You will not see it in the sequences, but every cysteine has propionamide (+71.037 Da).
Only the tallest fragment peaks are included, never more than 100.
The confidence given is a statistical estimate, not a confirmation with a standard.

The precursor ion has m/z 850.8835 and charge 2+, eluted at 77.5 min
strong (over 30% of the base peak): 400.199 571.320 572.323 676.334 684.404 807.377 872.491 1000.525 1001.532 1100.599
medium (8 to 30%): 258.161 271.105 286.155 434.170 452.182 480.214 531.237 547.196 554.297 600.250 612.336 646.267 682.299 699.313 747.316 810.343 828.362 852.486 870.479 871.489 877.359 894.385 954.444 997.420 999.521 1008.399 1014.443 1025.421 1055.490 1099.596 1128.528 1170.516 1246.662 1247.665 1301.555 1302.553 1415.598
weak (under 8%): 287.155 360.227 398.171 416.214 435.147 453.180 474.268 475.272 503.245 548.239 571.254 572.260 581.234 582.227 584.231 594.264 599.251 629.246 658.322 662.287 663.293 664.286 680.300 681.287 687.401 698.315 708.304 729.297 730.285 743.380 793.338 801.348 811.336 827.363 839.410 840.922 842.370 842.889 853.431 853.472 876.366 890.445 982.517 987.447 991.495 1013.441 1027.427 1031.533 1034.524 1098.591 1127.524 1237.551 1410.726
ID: VWNMDTFMPVGEM(+15.99)K
Confidence: very strong, 99%
Calculated monoisotopic mass: 1699.7408 Da
Matched intensity: 36%
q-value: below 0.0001
Protein: Kinesin-like protein KIF21A (KIF21A, Q7Z4S6)
Taxon: Homo sapiens
Observed mass: 1699.752 Da
Explained peaks: 258.161 a2, 286.155 b2, 400.199 b3, 416.214 y4-CH4SO, 480.214 y4, 503.245 a4, 531.237 b4, 547.196 internal WNMD, 612.336 y6-CH4SO, 629.246 b5-NH3, 646.267 b5, 658.322 y6-H2O, 676.334 y6, 708.304 y12 2+, 729.297 b6-H2O, 730.285 b6-NH3, 743.380 y7-CH4SO, 747.316 b6, 801.348 y13 2+, 807.377 y7, 842.370 precursor-NH3 2+, 876.366 b7-H2O, 877.359 b7-NH3, 890.445 y8-CH4SO, 894.385 b7, 954.444 y8, 991.495 y9-CH4SO, 1008.399 b8-NH3, 1025.421 b8, 1055.490 y9, 1170.516 y10, 1301.555 y11, 1302.553 y11 iso1, 1415.598 y12

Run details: The sample was obtained from Homo sapiens. Sample conditions: material: cerebral cortex; clinical group: chronic traumatic encephalopathy; extract: sarkosyl-insoluble fraction. Cleaved with trypsin. Spectra were acquired on timsTOF Pro.